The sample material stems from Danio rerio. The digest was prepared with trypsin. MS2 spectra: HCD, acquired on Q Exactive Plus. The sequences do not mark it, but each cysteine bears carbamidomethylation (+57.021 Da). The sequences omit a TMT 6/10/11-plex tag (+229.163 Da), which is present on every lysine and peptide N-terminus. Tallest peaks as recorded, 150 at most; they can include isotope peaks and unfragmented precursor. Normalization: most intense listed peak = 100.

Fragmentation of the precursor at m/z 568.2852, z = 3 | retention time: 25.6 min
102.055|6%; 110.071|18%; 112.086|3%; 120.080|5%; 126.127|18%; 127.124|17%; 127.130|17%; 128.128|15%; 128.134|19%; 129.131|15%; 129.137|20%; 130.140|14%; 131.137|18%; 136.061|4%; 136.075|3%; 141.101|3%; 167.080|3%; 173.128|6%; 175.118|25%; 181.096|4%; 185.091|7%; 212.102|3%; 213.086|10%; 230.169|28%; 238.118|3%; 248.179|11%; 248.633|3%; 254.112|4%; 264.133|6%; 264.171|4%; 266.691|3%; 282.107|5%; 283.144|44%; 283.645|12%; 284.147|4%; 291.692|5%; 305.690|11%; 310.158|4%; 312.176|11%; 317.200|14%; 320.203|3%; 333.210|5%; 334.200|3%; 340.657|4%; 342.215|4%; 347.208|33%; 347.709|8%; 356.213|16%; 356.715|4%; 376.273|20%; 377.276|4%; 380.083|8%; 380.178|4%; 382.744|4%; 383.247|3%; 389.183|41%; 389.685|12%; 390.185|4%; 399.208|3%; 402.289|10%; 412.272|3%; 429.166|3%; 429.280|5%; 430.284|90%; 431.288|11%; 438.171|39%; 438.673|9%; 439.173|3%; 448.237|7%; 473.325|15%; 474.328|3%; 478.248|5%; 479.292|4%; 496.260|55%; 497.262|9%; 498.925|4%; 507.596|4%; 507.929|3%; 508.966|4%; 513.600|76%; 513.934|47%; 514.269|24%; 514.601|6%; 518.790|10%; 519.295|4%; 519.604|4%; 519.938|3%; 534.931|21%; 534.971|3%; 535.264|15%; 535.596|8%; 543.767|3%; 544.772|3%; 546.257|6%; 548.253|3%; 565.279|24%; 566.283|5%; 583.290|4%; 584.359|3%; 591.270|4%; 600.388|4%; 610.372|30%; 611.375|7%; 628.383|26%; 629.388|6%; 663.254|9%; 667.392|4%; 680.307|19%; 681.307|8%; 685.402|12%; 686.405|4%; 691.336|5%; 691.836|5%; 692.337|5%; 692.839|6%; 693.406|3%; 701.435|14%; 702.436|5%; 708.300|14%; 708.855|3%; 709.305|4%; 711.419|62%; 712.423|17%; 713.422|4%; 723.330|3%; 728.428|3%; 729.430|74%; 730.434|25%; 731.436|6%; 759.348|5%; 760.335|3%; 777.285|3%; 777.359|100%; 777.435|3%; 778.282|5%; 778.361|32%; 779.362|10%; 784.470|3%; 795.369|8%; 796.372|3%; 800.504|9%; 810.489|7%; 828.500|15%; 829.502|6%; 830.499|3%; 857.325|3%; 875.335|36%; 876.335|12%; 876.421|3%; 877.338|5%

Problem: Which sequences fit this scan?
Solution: SLPTTVPDS[+79.9663]PSHR (high)

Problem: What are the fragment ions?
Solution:
* 777.359 = y7-H3PO4
* 430.284 = b2
* 729.430 = b5
* 711.419 = b5-H2O
* 496.260 = y4
* 283.144 = y5-H3PO4^2
* 389.183 = y7-H3PO4^2
* 438.171 = y7^2
* 875.335 = y7
* 778.361 = y7-H3PO4+i
* 610.372 = b4-H2O
* 230.169 = whole tag
* 628.383 = b4
* 175.118 = y1
* 730.434 = b5+i
* 565.279 = y5-H3PO4
* 129.137 = reporter ion
* 128.134 = reporter ion
* 680.307 = y6-H3PO4
* 110.071 = immonium H
* 126.127 = reporter ion
* 131.137 = reporter ion
* 712.423 = b5-H2O+i
* 127.130 = reporter ion
* 127.124 = reporter ion
* 128.128 = reporter ion
* 129.131 = reporter ion
* 828.500 = b6
* 317.200 = b1
* 130.140 = reporter ion
* 701.435 = a5
* 283.645 = y5-H3PO4^2+i
* 389.685 = y7-H3PO4^2+i
* 876.335 = y7+i
* 431.288 = b2+i
* 312.176 = y2
* 213.086 = internal PD
* 779.362 = y7-H3PO4+2i
* 402.289 = a2
* 438.673 = y7^2+i
* 497.262 = y4+i
* 663.254 = y5
* 800.504 = a6
* 380.083 = internal PDS[+79.9663]
* 681.307 = y6-H3PO4+i
* 810.489 = b6-H2O
* 185.091 = internal PS
* 611.375 = b4-H2O+i
* 629.388 = b4+i
* 731.436 = b5+2i
* 829.502 = b6+i
* 778.282 = y6
* 877.338 = y7+2i
* 566.283 = y5-H3PO4+i
* 702.436 = a5+i
* 478.248 = y4-H2O
* 713.422 = b5-H2O+2i
* 340.657 = y6-H3PO4^2
* 390.185 = y7-H3PO4^2+2i
* 600.388 = a4
* 284.147 = y5-H3PO4^2+2i
* 439.173 = y7^2+2i
* 248.633 = y4^2
* 857.325 = y7-H2O
* 429.166 = y7-H2O^2
* 399.208 = y3
* 412.272 = b2-H2O
* 112.086 = immonium R-NH3
* 167.080 = internal PS-H2O
* 876.421 = y8-H3PO4
* 830.499 = b6+2i

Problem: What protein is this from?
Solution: La-related protein 1 isoform X1 (larp1, A0A8M9P457), residues 670 to 682.

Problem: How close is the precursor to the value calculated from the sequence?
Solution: The m/z should be 568.2836 in theory, so the error is +2.8 ppm.

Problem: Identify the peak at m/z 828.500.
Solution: Ion b6 is the peak at m/z 828.500: the first 6 residues (SLPTTV), charge 1+.